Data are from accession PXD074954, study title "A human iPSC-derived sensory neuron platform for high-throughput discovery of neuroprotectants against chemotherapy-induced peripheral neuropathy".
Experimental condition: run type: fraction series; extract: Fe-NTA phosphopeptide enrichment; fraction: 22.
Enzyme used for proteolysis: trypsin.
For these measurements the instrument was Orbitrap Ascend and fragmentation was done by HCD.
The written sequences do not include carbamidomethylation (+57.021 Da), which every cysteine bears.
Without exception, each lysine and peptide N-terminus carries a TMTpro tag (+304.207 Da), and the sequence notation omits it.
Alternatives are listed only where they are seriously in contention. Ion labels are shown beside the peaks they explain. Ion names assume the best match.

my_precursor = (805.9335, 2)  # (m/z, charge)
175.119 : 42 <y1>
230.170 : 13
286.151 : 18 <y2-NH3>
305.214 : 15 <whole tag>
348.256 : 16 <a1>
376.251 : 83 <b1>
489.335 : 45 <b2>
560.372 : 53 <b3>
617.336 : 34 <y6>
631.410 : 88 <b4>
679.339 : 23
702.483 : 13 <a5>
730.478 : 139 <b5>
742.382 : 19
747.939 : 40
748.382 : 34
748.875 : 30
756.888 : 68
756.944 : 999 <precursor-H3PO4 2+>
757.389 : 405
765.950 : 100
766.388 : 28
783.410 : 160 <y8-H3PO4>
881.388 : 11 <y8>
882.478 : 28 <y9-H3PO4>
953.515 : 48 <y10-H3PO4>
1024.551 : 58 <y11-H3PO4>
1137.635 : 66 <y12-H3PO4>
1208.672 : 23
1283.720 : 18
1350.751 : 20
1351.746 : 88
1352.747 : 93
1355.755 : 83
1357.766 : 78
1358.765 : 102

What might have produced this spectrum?
ALAAVPS[Phospho]AGSVQR, 0.95

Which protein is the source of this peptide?
Protein scribble homolog (SCRIB, Q14160), residues 1270 to 1282.

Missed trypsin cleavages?
None were missed.